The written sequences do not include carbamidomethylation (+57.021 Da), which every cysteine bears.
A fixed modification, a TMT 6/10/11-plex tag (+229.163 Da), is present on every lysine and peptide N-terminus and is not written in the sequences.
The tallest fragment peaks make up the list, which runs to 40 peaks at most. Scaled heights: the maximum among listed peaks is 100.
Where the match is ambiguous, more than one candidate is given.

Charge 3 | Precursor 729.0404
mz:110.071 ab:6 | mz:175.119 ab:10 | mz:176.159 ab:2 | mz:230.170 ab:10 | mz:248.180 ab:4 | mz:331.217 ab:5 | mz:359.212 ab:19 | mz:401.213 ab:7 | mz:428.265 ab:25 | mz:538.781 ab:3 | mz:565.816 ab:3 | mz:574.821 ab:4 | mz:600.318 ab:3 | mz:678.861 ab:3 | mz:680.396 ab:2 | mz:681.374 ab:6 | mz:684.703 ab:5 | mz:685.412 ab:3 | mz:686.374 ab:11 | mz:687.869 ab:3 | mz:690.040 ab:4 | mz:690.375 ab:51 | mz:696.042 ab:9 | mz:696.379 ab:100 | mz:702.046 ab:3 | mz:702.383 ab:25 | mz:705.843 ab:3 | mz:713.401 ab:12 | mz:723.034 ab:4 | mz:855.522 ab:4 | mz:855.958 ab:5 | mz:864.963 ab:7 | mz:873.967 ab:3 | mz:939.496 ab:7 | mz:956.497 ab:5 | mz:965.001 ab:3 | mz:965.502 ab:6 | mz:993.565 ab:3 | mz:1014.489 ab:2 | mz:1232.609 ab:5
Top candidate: EPSGLPEHSS(ph)PKPER, probability 0.90; else EPSGLPEHS(ph)SPKPER, probability 0.10
Same sequence; the site is what is uncertain.
Mods: phosphorylation on S10
Elemental formula: C86[13C]8H152N23[15N]2O32P
Calculated monoisotopic mass: 2184.0982 Da
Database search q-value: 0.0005
Protein: E3 SUMO-protein ligase RanBP2 isoform X1 (ranbp2, A0AC58GFB4)
Observed mass: 2184.099 Da
Matched peaks (first sequence):
696.379,precursor-H3PO4 3+
428.265,y5 2+
359.212,b1
713.401,b5
175.119,y1
230.170,cleaved tag
939.496,b7
864.963,y14-H3PO4 2+
401.213,y3
110.071,Imm-H
1232.609,b10-H3PO4
331.217,a1
855.522,y5
723.034,precursor-H2O 3+
574.821,y8-H3PO4 2+
687.869,y10-H3PO4 2+
600.318,b4
538.781,b8 2+

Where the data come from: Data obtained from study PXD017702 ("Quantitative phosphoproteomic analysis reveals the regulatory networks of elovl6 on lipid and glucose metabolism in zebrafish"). Sample source (organism): Danio rerio. The sample: material: liver; extract: IMAC phosphopeptide enrichment; tmt mix: wild type and elovl6 knockout livers. Enzyme used for proteolysis: trypsin. MS2 spectra: HCD, acquired on Q Exactive Plus.